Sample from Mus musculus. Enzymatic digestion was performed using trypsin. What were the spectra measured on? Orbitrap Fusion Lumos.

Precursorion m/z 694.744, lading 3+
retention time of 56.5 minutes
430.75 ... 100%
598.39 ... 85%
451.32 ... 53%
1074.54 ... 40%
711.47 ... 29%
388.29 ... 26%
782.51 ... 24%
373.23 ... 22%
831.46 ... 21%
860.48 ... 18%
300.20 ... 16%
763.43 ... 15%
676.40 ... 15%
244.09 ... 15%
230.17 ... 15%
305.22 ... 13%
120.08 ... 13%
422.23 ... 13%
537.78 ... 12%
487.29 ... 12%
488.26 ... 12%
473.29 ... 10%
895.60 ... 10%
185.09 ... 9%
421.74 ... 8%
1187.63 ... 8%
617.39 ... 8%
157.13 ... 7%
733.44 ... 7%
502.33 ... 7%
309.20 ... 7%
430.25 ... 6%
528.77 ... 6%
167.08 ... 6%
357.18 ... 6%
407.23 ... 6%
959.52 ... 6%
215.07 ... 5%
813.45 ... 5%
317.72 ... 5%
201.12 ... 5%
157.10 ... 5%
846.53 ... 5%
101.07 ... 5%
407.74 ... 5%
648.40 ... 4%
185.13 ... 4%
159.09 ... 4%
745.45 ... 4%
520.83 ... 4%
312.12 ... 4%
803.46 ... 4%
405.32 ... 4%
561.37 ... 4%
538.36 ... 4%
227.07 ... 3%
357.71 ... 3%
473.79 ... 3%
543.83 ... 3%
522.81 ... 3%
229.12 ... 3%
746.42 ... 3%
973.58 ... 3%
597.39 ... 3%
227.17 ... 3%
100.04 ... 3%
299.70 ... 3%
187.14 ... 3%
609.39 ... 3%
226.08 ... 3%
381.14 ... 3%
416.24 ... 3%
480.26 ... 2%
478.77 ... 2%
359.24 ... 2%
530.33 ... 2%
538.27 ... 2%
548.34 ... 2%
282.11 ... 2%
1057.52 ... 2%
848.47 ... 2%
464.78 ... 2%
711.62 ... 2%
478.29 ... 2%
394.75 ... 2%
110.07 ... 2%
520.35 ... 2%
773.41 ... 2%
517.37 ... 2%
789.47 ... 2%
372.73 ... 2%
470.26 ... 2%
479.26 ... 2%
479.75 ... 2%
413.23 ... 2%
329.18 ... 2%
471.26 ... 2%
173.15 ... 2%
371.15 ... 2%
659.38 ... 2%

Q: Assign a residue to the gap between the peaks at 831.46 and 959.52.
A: The gap is 128.06, which matches glutamine (Q), residue mass 128.06.

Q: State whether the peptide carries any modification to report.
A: Yes; acetylation on the N-terminus, a TMTpro tag on K5 and a TMTpro tag on K13.

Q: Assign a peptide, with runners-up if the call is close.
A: (+42.01)-GDPSK(+304.21)QDILAIFK(+304.21)
Reliability: firm

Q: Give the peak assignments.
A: 100.04 = b1, 101.07 = imm(Q), 120.08 = imm(F), 215.07 = b2, 299.70 = y2²⁺, 305.22 = whole tag, 312.12 = b3, 357.18 = internal-QDI, 381.14 = b4-H2O, 407.23 = b5-H2O²⁺, 451.32 = y1, 470.26 = internal-QDIL, 471.26 = b6-H2O²⁺, 480.26 = b6²⁺, 528.77 = b7-H2O²⁺, 537.78 = b7²⁺, 598.39 = y2, 617.39 = internal-PSK(+304.21), 648.40 = internal-SK(+304.21)Q, 676.40 = internal-K(+304.21)QD, 711.47 = y3, 763.43 = internal-SK(+304.21)QD, 782.51 = y4, 803.46 = a5, 813.45 = b5-H2O, 831.46 = b5, 860.48 = internal-PSK(+304.21)QD, 895.60 = y5, 959.52 = b6, 1057.52 = b7-NH3, 1074.54 = b7, 1187.63 = b8

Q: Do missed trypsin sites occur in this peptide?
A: The count is 1, after K5.